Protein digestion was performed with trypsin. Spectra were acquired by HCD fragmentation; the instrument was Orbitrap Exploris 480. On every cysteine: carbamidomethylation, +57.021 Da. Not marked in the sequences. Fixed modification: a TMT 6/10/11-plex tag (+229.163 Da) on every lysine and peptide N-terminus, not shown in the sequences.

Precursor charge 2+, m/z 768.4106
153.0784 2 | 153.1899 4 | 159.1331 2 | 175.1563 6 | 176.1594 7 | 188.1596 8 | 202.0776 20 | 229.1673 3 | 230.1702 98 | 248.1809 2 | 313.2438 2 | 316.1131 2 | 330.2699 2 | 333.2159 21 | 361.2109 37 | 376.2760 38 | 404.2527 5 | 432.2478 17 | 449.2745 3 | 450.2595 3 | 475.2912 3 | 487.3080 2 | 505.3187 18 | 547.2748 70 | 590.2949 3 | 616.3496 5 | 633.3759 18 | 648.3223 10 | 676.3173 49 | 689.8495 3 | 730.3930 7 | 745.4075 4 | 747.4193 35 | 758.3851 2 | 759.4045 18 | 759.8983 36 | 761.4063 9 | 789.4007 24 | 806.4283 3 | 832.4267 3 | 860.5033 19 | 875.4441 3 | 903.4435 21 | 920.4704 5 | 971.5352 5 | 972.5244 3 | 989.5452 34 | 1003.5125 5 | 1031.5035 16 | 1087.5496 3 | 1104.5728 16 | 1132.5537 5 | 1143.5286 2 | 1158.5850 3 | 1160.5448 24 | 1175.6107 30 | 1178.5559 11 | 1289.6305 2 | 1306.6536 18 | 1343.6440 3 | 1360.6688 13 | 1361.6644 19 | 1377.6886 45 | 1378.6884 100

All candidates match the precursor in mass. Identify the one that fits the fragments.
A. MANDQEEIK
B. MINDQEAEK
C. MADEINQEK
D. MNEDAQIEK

The answer is MADEINQEK, option C.

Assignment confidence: 99%
Identified fragments: whole tag 230.1702 | b3 547.2748 | b4 676.3173 | y1 376.2760 | b1 361.2109 | precursor-NH3++ 759.8983 | y4 747.4193 | y6 989.5452 | y8 1175.6107 | b5 789.4007 | b8 1160.5448 | b6 903.4435 | a1 333.2159 | y5 860.5033 | precursor-H2O++ 759.4045 | y2 505.3187 | y3 633.3759 | b2 432.2478 | y7 1104.5728 | b7 1031.5035 | a4 648.3223 | a5 761.4063 | y4-NH3 730.3930 | y3-NH3 616.3496 | a2 404.2527 | y6-H2O 971.5352 | a8 1132.5537 | a7 1003.5125 | y8-NH3 1158.5850 | y7-NH3 1087.5496 | y6-NH3 972.5244 | a6 875.4441 | int. ADE 316.1131 | y2-H2O 487.3080 | b8-NH3 1143.5286